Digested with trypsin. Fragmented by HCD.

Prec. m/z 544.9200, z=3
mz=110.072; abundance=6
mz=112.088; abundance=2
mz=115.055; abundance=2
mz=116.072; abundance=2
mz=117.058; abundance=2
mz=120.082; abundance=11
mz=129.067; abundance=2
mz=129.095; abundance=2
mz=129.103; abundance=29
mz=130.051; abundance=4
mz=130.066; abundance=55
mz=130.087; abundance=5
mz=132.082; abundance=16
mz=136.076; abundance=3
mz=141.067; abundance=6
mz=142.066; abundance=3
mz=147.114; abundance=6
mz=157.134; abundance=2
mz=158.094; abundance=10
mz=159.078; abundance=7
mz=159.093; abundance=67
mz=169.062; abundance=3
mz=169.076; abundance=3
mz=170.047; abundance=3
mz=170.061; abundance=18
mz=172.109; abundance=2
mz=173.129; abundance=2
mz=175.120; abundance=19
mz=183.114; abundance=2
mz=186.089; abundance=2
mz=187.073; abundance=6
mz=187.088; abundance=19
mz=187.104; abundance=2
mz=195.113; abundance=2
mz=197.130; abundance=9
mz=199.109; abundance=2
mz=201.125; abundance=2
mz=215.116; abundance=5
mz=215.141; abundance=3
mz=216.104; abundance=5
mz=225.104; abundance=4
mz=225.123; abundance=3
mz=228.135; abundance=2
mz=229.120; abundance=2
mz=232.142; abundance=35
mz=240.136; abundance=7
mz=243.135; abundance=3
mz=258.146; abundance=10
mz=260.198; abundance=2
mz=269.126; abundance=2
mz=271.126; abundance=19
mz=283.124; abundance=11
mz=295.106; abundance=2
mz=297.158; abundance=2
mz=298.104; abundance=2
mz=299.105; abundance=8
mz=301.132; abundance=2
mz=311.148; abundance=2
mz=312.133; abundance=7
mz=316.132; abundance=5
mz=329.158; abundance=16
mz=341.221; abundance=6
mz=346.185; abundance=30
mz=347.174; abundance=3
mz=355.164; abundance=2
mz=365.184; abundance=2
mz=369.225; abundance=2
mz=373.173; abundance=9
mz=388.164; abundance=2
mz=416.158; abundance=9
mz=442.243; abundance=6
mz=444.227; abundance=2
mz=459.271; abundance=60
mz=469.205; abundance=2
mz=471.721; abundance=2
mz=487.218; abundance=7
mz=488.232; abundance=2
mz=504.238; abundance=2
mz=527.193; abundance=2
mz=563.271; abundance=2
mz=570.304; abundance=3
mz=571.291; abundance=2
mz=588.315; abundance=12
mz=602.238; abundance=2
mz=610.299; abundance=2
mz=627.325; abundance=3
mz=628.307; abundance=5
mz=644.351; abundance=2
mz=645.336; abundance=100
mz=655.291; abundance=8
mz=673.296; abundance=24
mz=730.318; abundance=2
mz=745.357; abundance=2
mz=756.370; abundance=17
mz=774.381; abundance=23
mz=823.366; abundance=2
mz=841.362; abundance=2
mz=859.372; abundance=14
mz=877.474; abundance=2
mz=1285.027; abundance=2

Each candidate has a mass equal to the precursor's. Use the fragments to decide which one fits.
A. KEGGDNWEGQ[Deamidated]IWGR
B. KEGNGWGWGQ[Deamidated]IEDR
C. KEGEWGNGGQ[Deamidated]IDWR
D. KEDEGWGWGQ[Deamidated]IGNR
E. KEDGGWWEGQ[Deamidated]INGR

Choose E, KEDGGWWEGQ[Deamidated]INGR. Matched b and y ions by option: 5 for A, 2 for B, 2 for C, 8 for D and 13 for E.

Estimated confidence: near certain, 99%
Fragment matches: 112.088 -> imm. R-17, 158.094 -> y1-17, 159.078 -> internal EG-28, 159.093 -> imm. W, 169.062 -> internal EG-18, 175.120 -> y1, 187.073 -> internal EG, 187.088 -> b3^2, 215.116 -> y2-17, 215.141 -> internal Q[Deamidated]I-28, 228.135 -> internal IN, 232.142 -> y2, 240.136 -> b2-18, 243.135 -> internal Q[Deamidated]I, 258.146 -> b2, 301.132 -> internal GGW, 316.132 -> internal WE, 329.158 -> y3-17, 346.185 -> y3, 355.164 -> b3-18, 373.173 -> b3, 416.158 -> internal DGGW, 442.243 -> y4-17, 459.271 -> y4, 469.205 -> b5-18, 487.218 -> b5, 571.291 -> y5-17, 588.315 -> y5, 628.307 -> y6-17, 645.336 -> y6, 655.291 -> b6-18, 673.296 -> b6, 756.370 -> y7-18, 774.381 -> y7, 841.362 -> b7-18, 859.372 -> b7